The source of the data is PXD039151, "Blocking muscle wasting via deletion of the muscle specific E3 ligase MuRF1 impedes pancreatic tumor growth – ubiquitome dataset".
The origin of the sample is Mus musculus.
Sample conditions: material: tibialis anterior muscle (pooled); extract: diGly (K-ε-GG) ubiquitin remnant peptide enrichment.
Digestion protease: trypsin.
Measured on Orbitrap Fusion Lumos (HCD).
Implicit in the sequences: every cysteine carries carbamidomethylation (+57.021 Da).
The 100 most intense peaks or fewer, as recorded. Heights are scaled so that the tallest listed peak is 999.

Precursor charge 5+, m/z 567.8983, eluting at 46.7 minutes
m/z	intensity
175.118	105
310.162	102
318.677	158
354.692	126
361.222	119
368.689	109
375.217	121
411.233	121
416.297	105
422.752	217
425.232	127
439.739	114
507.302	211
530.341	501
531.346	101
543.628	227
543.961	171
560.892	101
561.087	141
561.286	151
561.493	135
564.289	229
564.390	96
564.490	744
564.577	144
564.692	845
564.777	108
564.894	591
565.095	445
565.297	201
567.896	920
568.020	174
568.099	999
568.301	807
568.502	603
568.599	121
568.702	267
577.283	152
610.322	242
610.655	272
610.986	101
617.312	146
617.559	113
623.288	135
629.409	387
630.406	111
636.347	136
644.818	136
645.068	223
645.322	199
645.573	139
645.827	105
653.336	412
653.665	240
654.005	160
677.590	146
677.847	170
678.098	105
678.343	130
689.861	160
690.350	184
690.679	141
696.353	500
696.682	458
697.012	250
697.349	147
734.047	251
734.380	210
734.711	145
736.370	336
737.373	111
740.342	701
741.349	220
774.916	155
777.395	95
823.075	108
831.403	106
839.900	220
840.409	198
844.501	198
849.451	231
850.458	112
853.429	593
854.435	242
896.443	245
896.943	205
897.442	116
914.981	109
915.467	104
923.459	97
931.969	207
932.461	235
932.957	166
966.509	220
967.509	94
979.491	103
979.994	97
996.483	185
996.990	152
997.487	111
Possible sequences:
#1 KIQHELEEAEERADIAESQVNKLR	50%
#2 KLQHELEEAEERADIAESQVNKLR	50%
I/L variants: identical fragment masses.
Precursor neutral mass: 2834.455 Da
Peaks accounted for (top candidate): 175.118 y(1) | 416.297 y(3) | 530.341 y(4) | 629.409 y(5) | 844.501 y(7) | 422.752 y(7)++ | 543.628 y(14)+++ | 914.981 y(16)++ | 610.322 y(16)+++ | 979.491 y(17)++ | 653.336 y(17)+++ | 696.353 y(18)+++ | 734.047 y(19)+++ | 507.302 b(4) | 636.347 b(5) | 318.677 b(5)++ | 375.217 b(6)++ | 439.739 b(7)++ | 839.900 b(14)++ | 896.443 b(15)++ | 931.969 b(16)++ | 996.483 b(17)++ | 310.162 b(5)-NH3++ | 831.403 b(14)-NH3++ | 923.459 b(16)-NH3++ | 564.289 parent-H2O^5 | 564.490 parent-NH3^5 | 567.896 parent^5 | 531.346 y(4) M+1 | 543.961 y(14)+++ M+1 | 564.692 parent-NH3^5 M+1 | 564.894 parent-NH3^5 M+2 | 565.095 parent-NH3^5 M+3 | 568.099 parent^5 M+1 | 568.301 parent^5 M+2 | 568.502 parent^5 M+3 | 610.655 y(16)+++ M+1 | 610.986 y(16)+++ M+2 | 630.406 y(5) M+1 | 653.665 y(17)+++ M+1 | 654.005 y(17)+++ M+2 | 696.682 y(18)+++ M+1 | 697.012 y(18)+++ M+2 | 697.349 y(18)+++ M+3 | 734.380 y(19)+++ M+1 | 734.711 y(19)+++ M+2 | 840.409 b(14)++ M+1 | 896.943 b(15)++ M+1 | 897.442 b(15)++ M+2 | 979.994 y(17)++ M+1 | 996.990 b(17)++ M+1 | 997.487 b(17)++ M+2
Likely also present: DNGKHALIIYDDLSK (3+, m/z 567.97): 577.283 y(5) | 623.288 b(6) | 736.370 b(7) | 740.342 y(6) | 849.451 b(8) | 853.429 y(7) | 966.509 y(8)